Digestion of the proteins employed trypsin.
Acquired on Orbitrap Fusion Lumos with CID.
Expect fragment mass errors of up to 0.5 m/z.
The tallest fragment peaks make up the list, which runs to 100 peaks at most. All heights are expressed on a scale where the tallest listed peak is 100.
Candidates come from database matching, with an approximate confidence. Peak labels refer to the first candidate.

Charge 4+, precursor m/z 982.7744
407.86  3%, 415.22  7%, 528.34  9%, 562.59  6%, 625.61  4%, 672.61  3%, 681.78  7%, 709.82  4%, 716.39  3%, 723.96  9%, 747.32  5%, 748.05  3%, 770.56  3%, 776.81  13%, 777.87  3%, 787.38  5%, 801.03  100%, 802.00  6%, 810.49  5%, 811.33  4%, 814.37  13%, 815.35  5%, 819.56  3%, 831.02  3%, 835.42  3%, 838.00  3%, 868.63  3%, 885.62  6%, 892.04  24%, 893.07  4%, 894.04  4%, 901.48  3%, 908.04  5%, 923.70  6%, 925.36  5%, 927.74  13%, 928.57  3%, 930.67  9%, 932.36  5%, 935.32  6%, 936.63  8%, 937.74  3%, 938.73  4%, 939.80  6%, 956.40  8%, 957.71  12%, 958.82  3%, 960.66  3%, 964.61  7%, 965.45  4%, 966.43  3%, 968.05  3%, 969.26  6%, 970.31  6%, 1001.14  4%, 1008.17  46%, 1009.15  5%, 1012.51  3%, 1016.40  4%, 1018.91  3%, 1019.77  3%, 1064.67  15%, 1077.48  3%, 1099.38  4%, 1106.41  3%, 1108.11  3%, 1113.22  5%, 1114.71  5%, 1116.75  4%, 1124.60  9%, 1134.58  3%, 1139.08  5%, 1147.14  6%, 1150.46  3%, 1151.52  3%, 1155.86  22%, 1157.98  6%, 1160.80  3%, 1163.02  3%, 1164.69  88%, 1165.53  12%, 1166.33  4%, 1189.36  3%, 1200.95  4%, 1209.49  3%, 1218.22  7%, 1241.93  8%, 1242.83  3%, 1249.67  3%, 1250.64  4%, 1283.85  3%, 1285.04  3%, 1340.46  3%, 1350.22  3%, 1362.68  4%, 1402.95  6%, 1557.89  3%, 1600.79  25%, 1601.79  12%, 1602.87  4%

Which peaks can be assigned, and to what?
814.37 [y7]; 956.40 [y9 +AA]; 1124.60 [y11 +PA]; 723.96 [y14^2+ +PPQ]; 1600.79 [y16 +PG]; 801.03 [y16^2+]; 1008.17 [y18^2+ +GK(+229.16)]; 1064.67 [y19^2+ +L]; 1218.22 [y22^2+ +GSY]; 1249.67 [b12]; 1362.68 [b13 +L]; 957.71 [b18^2+]; 1164.69 [b20^2+ +GK(+229.16)]; 1155.86 [b20-H2O^2+]; 815.35 [y7 13C]

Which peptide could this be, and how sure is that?
* TLLEGPDPAELLLMGSYLGK(+229.16)PGPPQPAAAPEGQDLR	0.99

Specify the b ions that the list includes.
b12, b13, b18 and b20.